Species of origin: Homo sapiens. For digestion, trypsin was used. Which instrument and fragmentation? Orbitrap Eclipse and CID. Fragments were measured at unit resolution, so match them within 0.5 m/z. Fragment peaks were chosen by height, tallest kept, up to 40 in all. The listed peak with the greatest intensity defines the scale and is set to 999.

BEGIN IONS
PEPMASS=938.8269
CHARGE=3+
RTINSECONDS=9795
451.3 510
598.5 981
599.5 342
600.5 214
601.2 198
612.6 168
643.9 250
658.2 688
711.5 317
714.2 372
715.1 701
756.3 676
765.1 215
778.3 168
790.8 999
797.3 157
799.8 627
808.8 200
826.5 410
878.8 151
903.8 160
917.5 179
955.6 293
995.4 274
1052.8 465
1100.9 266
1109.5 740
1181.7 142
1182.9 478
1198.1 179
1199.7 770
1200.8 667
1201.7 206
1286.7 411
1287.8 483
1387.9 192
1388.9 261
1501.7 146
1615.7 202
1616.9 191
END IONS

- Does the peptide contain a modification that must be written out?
  Modified: yes (a TMTpro tag on the N-terminus, carbamidomethylation on C7 and a TMTpro tag on K18).

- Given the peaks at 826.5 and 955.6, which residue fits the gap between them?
  Gap: 129.1 | Match: glutamate (E) | Residue mass: 129.0

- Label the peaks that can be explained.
  * 451.3 = y1
* 598.5 = y2
* 711.5 = y3
* 826.5 = y4
* 955.6 = y5
* 1199.7 = y7
* 1286.7 = y8
* 643.9 = y8²⁺
* 1387.9 = y9
* 601.2 = b7²⁺
* 658.2 = b8²⁺
* 714.2 = b9²⁺
* 765.1 = b10²⁺
* 1615.7 = b11
* 808.8 = b11²⁺
* 995.4 = b14²⁺
* 1052.8 = b15²⁺
* 1109.5 = b16²⁺
* 1182.9 = b17²⁺
* 1181.7 = y7-H2O
* 599.5 = y2+i
* 1200.8 = y7+i
* 1616.9 = b11+i

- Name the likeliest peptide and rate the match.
  [TMTpro]-HEQVENC[Carbamidomethyl]LLTSPFEDIFK[TMTpro] - secure

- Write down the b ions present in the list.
  b7, b8, b9, b10, b11, b14, b15, b16 and b17.

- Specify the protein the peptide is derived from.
  DNA polymerase alpha subunit B (POLA2, Q14181), residues 386 to 403.

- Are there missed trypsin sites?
  None present.

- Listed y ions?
  y1, y2, y3, y4, y5, y7, y8 and y9.